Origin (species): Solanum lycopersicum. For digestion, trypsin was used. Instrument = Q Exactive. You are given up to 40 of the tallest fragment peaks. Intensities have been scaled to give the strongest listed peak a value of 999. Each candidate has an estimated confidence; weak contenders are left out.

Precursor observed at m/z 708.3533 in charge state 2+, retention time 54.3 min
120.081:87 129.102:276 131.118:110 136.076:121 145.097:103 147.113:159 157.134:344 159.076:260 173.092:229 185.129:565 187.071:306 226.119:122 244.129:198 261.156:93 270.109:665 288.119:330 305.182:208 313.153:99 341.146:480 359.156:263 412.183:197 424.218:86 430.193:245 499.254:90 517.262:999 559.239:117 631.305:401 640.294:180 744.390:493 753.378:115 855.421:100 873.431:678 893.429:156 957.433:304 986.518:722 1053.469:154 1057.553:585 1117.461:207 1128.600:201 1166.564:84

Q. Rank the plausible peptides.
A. DATAALELNPDSAK
Confidence: near certain

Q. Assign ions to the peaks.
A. 129.10 -> y1-H2O, 145.10 -> int(AT-CO), 147.11 -> y1, 157.13 -> int(AL-CO), 159.08 -> a2, 173.09 -> int(AT), 185.13 -> int(AL), 187.07 -> b2, 226.12 -> int(ATA-H2O), 244.13 -> int(ATA), 270.11 -> b3-H2O, 288.12 -> b3, 305.18 -> y3, 341.15 -> b4-H2O, 359.16 -> b4, 412.18 -> b5-H2O, 430.19 -> b5, 499.25 -> y5-H2O, 517.26 -> y5, 631.31 -> y6, 744.39 -> y7, 855.42 -> y8-H2O, 873.43 -> y8, 986.52 -> y9, 1057.55 -> y10, 1128.60 -> y11

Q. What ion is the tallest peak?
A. The m/z 517.262 peak is y5, meaning the last 5 residues (PDSAK), charge 1+.